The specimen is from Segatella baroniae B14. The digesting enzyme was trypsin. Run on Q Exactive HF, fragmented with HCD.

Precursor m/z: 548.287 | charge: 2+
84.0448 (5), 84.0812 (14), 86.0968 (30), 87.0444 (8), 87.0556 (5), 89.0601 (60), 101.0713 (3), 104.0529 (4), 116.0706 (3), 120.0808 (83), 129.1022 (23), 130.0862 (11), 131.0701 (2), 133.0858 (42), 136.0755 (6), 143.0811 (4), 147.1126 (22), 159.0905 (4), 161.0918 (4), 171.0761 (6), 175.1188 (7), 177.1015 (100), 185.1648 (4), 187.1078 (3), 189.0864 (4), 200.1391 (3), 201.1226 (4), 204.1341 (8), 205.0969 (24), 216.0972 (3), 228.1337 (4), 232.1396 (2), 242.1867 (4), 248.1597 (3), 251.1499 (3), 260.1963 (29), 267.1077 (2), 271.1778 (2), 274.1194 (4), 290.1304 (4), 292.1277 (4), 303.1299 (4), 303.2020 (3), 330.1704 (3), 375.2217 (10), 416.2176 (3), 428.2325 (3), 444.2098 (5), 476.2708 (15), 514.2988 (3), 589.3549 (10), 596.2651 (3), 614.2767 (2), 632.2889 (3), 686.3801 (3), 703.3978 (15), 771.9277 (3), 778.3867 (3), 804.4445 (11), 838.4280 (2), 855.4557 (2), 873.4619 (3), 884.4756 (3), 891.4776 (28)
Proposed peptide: GFSTNLTDLK [99%]
Mods: none
Formula: C48H78N12O17
Theoretical neutral mass: 1094.5608 Da
Bonds covered: 8 of 9
Protein match: Outer membrane protein beta-barrel domain-containing protein (PBR_0125, D8DXU0)
Location: 122-131
Measured neutral mass: 1094.559 Da
Stretches of unproven order: G1-F2
Identified fragments:
mz,ion
147.1126,y1
260.1963,y2
375.2217,y3
476.2708,y4
589.3549,y5
703.3978,y6
804.4445,y7
891.4776,y8
205.0969,b2
292.1277,b3
129.1022,y1-18
130.0862,y1-17
242.1867,y2-18
873.4619,y8-18
274.1194,b3-18
177.1015,a2
161.0918,internal ST-28
171.0761,internal ST-18
189.0864,internal ST
200.1391,internal NL-28
216.0972,internal TN
228.1337,internal NL
303.1299,internal STN
444.2098,internal NLTD
84.0812,immonium K-17
86.0968,immonium L/I
87.0556,immonium N
120.0808,immonium F